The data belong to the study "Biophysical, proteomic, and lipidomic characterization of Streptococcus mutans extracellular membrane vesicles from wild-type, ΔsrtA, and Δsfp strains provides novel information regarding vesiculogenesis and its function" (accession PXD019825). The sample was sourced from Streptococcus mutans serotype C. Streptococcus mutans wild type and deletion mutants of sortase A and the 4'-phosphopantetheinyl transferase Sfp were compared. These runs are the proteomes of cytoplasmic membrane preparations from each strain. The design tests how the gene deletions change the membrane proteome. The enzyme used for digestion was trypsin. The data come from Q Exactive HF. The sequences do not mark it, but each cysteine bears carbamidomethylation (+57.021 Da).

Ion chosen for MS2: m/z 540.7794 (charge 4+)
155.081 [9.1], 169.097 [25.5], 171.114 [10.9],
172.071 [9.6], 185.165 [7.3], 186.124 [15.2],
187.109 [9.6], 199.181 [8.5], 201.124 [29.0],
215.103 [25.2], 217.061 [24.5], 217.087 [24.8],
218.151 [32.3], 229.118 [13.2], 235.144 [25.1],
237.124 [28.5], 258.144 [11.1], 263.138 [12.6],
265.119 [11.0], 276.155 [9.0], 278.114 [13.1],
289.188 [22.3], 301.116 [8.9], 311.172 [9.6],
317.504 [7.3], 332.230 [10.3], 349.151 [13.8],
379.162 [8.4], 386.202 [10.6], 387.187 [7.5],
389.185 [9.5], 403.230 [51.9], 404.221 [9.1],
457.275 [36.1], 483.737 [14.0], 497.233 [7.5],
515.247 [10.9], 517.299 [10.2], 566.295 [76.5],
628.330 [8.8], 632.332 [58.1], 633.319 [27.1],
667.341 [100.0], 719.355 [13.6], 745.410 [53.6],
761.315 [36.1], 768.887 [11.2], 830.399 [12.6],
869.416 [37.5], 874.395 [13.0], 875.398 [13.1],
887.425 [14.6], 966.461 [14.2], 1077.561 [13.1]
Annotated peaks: 155.08 (int. PG); 169.10 (int. AP); 171.11 (int. VA); 186.12 (int. GK); 187.11 (a2); 201.12 (y2-NH3); 215.10 (b2); 218.15 (y2); 229.12 (int. DL); 235.14 (int. YV-CO); 237.12 (int. YT-CO); 263.14 (int. YV); 265.12 (int. YT); 278.11 (int. YN); 289.19 (y3); 349.15 (int. YNA); 379.16 (int. TYN); 386.20 (y4-NH3); 389.19 (int. APGY); 403.23 (y4); 483.74 (y9-H2O++); 497.23 (b5-H2O); 515.25 (b5); 566.30 (y5); 628.33 (b6); 667.34 (y6); 830.40 (y7); 869.42 (y8-H2O); 887.43 (y8); 966.46 (y9-H2O)
First choice: VDGKDLSKYVAPGYTYNAAK
Probability correct: 0.99
Calculated monoisotopic mass: 2159.0899 Da; Error: -0.6 ppm; Backbone bonds with an ion: 10 of 19; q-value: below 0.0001; Measured neutral mass: 2159.088 Da; Order not shown by the fragments: V1-D2, G3-D5, S7-P12, A19-K20